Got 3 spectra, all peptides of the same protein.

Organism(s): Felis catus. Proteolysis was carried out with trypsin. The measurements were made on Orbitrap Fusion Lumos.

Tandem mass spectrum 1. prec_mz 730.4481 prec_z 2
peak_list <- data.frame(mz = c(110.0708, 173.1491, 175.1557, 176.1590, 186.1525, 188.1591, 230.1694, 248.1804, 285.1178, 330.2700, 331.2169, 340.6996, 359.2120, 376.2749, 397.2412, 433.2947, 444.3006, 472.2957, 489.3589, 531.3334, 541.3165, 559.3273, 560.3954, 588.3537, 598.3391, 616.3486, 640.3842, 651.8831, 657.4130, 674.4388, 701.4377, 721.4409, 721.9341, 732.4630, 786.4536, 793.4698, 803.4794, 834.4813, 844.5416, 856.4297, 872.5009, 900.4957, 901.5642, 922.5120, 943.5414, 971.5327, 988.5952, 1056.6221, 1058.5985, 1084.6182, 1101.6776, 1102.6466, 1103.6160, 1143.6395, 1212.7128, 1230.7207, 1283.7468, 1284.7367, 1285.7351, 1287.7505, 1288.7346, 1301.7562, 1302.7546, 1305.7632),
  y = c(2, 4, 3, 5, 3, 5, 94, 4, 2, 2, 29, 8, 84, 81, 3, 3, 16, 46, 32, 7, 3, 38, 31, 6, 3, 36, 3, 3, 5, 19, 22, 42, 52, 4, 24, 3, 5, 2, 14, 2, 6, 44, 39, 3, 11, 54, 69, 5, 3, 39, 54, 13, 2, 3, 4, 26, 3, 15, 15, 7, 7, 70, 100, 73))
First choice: (+229.16)-ELSGLGNALK(+229.16)
Probability correct: 99%
Other possibilities: none close
Peak identities: whole tag 230.1694 | a1 331.2169 | b1 359.2120 | y1 376.2749 | a2 444.3006 | b2 472.2957 | y2 489.3589 | a3 531.3334 | b3-H2O 541.3165 | b3 559.3273 | y3 560.3954 | a4 588.3537 | b4-H2O 598.3391 | b4 616.3486 | y4-NH3 657.4130 | y4 674.4388 | parent-H2O++ 721.4409 | parent-NH3++ 721.9341 | b6 786.4536 | y6 844.5416 | a7 872.5009 | b7 900.4957 | y7 901.5642 | a8 943.5414 | b8 971.5327 | y8 988.5952 | a9 1056.6221 | b9 1084.6182 | y9 1101.6776

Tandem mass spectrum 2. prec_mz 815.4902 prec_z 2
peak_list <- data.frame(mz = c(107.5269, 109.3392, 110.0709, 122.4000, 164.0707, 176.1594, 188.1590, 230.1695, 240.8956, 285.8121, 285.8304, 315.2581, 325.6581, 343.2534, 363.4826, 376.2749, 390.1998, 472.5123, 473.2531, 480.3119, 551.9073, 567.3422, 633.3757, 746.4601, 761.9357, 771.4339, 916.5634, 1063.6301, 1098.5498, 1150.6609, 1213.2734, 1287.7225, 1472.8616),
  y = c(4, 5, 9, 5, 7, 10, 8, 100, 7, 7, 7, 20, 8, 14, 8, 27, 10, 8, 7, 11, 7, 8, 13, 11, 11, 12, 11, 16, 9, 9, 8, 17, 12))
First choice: (+229.16)-IHSFGLIQEK(+229.16)
Probability correct: 99%
Other possibilities: none close
Peak identities: imm(H) 110.0709 | whole tag 230.1695 | a1 315.2581 | b1 343.2534 | y1 376.2749 | b2 480.3119 | b3 567.3422 | y3 633.3757 | y4 746.4601 | b5 771.4339 | y6 916.5634 | y7 1063.6301 | y8 1150.6609 | y9 1287.7225

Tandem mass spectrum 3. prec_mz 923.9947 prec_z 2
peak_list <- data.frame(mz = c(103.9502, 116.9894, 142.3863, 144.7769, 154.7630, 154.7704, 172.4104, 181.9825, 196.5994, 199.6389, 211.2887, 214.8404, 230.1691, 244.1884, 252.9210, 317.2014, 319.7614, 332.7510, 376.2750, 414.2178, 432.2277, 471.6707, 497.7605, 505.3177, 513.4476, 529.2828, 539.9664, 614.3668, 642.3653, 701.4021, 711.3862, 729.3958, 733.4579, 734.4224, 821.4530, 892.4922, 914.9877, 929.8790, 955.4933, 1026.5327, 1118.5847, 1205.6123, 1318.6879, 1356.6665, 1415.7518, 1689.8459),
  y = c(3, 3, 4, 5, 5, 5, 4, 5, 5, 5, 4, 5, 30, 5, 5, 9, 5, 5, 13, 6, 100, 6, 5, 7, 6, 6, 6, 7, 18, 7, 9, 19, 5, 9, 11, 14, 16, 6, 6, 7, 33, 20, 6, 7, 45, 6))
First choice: (+229.16)-SDPLSPEASTQEK(+229.16)
Probability correct: 99%
Other possibilities: none close
Peak identities: whole tag 230.1691 | b1 317.2014 | y1 376.2750 | b2-H2O 414.2178 | b2 432.2277 | y2 505.3177 | b3 529.2828 | a4 614.3668 | b4 642.3653 | a5 701.4021 | b5-H2O 711.3862 | b5 729.3958 | y4 734.4224 | y5 821.4530 | y6 892.4922 | parent-H2O++ 914.9877 | b7 955.4933 | b8 1026.5327 | y8 1118.5847 | y9 1205.6123 | y10 1318.6879 | y11 1415.7518

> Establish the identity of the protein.
Very long-chain specific acyl-CoA dehydrogenase, mitochondrial (ACADVL, A0ABI7XNW4).

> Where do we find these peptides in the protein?
SDPLSPEASTQEK (52-64), IHSFGLIQEK (373-382), ELSGLGNALK (511-520).

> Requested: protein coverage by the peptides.
Coverage by residue: 33 of 683 (5%).